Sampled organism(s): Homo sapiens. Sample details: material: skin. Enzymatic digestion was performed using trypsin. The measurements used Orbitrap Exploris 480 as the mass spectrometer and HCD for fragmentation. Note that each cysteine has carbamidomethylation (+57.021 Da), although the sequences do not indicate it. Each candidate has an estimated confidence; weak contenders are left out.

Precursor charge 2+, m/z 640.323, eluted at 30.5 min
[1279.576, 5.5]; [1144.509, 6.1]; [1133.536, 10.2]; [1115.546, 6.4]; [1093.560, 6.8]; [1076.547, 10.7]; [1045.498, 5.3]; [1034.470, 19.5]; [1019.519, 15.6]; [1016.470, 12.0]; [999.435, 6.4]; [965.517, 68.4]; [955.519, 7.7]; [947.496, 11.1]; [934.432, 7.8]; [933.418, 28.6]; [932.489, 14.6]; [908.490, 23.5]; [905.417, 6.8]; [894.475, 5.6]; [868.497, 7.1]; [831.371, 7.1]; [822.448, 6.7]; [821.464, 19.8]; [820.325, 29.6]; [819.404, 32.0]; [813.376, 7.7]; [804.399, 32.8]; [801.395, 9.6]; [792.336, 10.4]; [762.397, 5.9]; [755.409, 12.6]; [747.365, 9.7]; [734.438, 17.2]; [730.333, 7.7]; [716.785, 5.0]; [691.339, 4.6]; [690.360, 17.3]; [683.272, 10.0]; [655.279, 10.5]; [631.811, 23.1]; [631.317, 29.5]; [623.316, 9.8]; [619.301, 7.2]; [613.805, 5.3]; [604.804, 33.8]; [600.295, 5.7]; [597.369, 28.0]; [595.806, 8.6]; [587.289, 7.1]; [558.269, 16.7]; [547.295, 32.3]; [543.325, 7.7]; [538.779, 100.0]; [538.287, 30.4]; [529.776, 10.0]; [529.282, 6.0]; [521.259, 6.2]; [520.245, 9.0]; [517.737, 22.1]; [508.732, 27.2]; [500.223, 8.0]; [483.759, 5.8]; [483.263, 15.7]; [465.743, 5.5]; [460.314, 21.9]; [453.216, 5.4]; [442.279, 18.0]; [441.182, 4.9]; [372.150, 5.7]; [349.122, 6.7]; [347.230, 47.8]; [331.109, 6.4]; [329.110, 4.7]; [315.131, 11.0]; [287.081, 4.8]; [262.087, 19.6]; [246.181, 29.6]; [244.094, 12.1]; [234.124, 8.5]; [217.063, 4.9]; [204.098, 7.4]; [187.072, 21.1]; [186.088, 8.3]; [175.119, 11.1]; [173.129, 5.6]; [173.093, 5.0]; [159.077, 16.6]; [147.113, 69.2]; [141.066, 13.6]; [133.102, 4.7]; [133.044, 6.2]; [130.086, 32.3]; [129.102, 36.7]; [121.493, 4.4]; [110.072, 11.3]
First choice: ADQGSSHHITVK
Confidence: 99%
Other contenders: none close
Mods: none
Formula: C53H86N18O19
Theoretical neutral mass: 1278.6317 Da
Bond coverage: 11 of 11
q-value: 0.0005
Precursor neutral mass: 1278.631 Da
Cleavage: one end was not made by the enzyme
Stretches of unproven order: none
Fragment annotation:
538.779  y10-NH3²⁺
147.113  y1
965.517  y9
347.230  y3
129.102  y1-H2O
604.804  y11²⁺
547.295  y10²⁺
130.086  y1-NH3
538.287  y10-H2O²⁺
820.325  b8
246.181  y2
631.317  parent-H2O²⁺
933.418  b9
597.369  y5
508.732  b10-H2O²⁺
908.490  y8
631.811  parent-NH3²⁺
517.737  b10²⁺
460.314  y4
187.072  b2
821.464  y7
1034.470  b10
734.438  y6
558.269  b11-H2O²⁺
159.077  a2
483.263  y9²⁺
244.094  int(DQ)
1016.470  b10-H2O
110.072  H immonium
947.496  y9-H2O
315.131  b3
1076.547  y10-NH3
655.279  a7
792.336  a8
1133.536  b11
683.272  b7
595.806  y11-H2O²⁺
186.088  int(QG)
1093.560  y10
905.417  a9
372.150  b4